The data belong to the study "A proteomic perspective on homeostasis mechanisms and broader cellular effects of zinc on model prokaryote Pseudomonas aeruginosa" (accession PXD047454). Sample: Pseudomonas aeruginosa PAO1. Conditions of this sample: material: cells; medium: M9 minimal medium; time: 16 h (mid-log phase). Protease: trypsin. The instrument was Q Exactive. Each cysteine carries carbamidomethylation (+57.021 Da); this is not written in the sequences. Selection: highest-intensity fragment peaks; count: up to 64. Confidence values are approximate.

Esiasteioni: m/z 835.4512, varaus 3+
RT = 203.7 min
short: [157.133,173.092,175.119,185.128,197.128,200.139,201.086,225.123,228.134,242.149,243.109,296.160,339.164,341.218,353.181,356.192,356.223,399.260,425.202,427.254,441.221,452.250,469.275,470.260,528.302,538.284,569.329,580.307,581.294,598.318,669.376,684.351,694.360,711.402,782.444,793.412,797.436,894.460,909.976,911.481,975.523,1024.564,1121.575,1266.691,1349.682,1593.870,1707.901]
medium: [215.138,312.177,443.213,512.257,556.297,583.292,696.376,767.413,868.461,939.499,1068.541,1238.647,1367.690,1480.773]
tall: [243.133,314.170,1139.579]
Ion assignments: 157.133 AL-CO internal; 173.092 AT internal; 175.119 y(1); 185.128 AL internal; 200.139 NL-CO internal; 201.086 EA internal; 215.138 a(2); 225.123 b(2)-H2O; 228.134 NL internal; 242.149 LQ internal; 243.109 QN internal; 243.133 b(2); 296.160 b(3)-H2O; 312.177 y(2); 314.170 b(3); 341.218 NLL internal; 356.192 LQN internal; 399.260 a(4); 427.254 b(4); 441.221 y(3); 443.213 EALE internal; 469.275 LQNL internal; 470.260 NLLE internal; 512.257 y(4); 528.302 a(5); 538.284 b(5)-H2O; 556.297 b(5); 583.292 y(5); 669.376 b(6); 684.351 y(13)++; 696.376 y(6); 767.413 y(7); 797.436 b(7); 868.461 y(8); 894.460 b(8)-NH3; 909.976 y(17)-NH3++; 911.481 b(8); 939.499 y(9); 1024.564 b(9); 1068.541 y(10); 1121.575 y(11)-H2O; 1139.579 y(11); 1238.647 y(12); 1266.691 b(11); 1349.682 y(13)-H2O; 1367.690 y(13); 1480.773 y(14); 1593.870 y(15); 1707.901 y(16)
Rank 1: IEALELQNLLEVAEATAIAAEHR
Assignment confidence: confident
Competing matches: none
Intensity explained: 91%
Protein: Succinate dehydrogenase flavoprotein subunit (sdhA, Q9I3D5)
Position in protein: 513-535
Order not shown by the fragments: I1-E2